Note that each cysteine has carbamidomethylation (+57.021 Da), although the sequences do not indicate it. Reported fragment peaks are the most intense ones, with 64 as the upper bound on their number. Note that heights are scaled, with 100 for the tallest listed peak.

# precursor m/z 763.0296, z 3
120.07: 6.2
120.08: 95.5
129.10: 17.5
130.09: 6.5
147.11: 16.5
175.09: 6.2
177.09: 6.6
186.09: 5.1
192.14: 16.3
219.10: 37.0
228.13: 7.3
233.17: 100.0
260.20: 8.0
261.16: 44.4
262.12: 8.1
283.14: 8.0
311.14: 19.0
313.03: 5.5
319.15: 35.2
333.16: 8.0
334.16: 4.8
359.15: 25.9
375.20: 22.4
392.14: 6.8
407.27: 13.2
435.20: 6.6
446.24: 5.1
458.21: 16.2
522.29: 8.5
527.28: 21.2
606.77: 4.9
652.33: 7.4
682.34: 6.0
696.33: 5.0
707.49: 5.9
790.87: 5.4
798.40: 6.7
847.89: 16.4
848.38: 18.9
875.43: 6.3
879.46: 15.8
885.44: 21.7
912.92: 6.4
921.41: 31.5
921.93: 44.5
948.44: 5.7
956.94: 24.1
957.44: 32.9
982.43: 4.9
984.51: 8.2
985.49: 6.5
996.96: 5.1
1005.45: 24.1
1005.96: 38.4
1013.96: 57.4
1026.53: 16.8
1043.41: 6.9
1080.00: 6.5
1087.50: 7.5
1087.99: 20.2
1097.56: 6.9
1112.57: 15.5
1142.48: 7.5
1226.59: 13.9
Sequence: LFNAFDTDHNGAVSFEDFIK
Posterior probability: 99%
Matched intensity: 63%
Organism: Homo sapiens
Stretches of unproven order: D6-D8, G11-A12, F15-E16
Fragment matches: 233.17 a2 | 120.08 immonium F | 1013.96 y18(2+) | 261.16 b2 | 1005.96 b18-H2O(2+) 13C | 957.44 y17(2+) 13C | 921.41 y16(2+) | 956.94 y17(2+) | 1005.45 b18-H2O(2+) | 375.20 b3 | 885.44 y7 | 129.10 y1-H2O | 147.11 y1 | 847.89 y15(2+) | 1112.57 y10 | 1226.59 y11 | 407.27 y3 | 522.29 y4 | 984.51 y8 | 262.12 int FN | 260.20 y2 | 333.16 int FNA | 1087.50 y19(2+) | 228.13 int GAV | 392.14 int FED | 798.40 y6 | 130.09 y1-NH3 | 912.92 y16-NH3(2+) | 682.34 y12(2+) | 948.44 y17-NH3(2+) | 186.09 int NA | 446.24 b4

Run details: Taxonomy: Homo sapiens. Precursors were fragmented using HCD.